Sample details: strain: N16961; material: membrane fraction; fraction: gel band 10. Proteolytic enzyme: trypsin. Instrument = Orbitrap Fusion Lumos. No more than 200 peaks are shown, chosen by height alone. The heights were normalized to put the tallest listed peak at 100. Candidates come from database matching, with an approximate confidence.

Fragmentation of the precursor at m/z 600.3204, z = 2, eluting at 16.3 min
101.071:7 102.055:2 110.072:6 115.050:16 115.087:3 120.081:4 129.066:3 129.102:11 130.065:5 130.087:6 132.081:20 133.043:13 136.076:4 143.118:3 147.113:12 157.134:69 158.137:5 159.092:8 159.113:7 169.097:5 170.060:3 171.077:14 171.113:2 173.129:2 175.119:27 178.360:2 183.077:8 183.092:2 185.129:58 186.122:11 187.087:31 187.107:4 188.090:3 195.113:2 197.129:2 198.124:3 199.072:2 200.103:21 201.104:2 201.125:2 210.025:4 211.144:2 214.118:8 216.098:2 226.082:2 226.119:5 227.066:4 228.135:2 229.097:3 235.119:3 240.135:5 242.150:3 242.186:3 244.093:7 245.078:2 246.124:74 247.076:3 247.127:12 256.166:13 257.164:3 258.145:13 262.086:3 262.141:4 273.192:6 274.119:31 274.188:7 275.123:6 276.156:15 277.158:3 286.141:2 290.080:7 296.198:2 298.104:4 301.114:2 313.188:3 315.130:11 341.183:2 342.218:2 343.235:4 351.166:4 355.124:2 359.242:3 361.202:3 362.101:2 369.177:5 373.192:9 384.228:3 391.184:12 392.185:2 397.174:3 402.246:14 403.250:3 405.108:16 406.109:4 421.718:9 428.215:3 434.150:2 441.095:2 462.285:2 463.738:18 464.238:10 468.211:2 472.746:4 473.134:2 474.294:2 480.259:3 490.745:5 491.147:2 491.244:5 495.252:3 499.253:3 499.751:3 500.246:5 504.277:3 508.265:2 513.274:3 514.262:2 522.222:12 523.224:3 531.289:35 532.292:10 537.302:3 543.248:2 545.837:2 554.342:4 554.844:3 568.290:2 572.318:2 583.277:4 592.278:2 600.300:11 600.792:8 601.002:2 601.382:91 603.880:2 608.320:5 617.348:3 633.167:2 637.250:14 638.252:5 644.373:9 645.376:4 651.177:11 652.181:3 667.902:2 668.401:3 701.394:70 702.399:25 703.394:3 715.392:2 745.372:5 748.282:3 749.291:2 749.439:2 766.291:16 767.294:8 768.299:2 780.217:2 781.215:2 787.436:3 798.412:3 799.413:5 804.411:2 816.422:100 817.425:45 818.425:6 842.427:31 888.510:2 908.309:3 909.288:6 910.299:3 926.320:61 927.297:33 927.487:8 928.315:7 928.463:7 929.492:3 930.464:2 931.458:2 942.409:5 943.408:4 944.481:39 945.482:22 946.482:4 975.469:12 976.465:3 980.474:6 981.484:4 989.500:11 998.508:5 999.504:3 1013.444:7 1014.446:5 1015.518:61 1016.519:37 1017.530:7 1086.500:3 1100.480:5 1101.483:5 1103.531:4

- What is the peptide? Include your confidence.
  ALAQDGIEQVR
ID confidence: firm
Other contenders: none found

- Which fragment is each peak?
  101.071 Q immonium
102.055 E immonium
143.118 GI-CO internal
157.134 a2
158.137 a2 M+1
171.113 GI internal
175.119 y1
185.129 b2
200.103 AQ internal
201.104 AQ internal M+1
216.098 QD-CO internal
228.135 QV internal
244.093 QD internal
256.166 b3
257.164 y2-NH3
274.188 y2
286.141 DGI internal
301.114 QDG internal
313.188 LAQ internal
315.130 AQD internal
384.228 b4
402.246 y3
403.250 y3 M+1
428.215 LAQD internal
463.738 y8-H2O++
464.238 y8-H2O++ M+1
472.746 y8++
499.253 b5
508.265 y9++
513.274 y4-H2O
514.262 y4-NH3
531.289 y4
532.292 y4 M+1
644.373 y5
645.376 y5 M+1
701.394 y6
702.399 y6 M+1
816.422 y7
817.425 y7 M+1
818.425 y7 M+2
944.481 y8
945.482 y8 M+1
946.482 y8 M+2
1015.518 y9
1016.519 y9 M+1
1017.530 y9 M+2

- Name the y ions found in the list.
  y1, y2, y3, y4, y5, y6, y7, y8 and y9.